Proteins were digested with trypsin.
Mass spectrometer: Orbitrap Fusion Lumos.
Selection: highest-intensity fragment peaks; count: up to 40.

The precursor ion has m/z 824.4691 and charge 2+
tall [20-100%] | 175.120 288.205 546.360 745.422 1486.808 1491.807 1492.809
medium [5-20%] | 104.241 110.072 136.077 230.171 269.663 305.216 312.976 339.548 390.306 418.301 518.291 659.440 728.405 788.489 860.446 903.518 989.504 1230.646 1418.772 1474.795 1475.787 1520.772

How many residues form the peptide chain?
The peptide is 11 residues long.

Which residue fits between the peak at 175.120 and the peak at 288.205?
Taking the difference yields 113.085, in agreement with leucine or isoleucine (L/I), residue mass 113.084.

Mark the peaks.
745.422  y6
175.120  y1
288.205  y2
546.360  b2
860.446  y7
1230.646  y10
418.301  b1
305.216  cleaved tag
903.518  b5
659.440  b3
788.489  b4
390.306  a1
989.504  y8
728.405  y6-NH3
518.291  y4

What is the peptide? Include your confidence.
[+304.2071]-LQLEDQVTELR
Probability correct: 99%

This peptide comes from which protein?
Calcium-binding and coiled-coil domain-containing protein 1 (Calcoco1, Q8CGU1), residues 168 to 178.

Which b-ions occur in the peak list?
b1, b2, b3, b4 and b5.

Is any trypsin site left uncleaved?
None were missed.

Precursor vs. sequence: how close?
Taking 824.4655 as the calculated m/z, the error equals +4.4 ppm.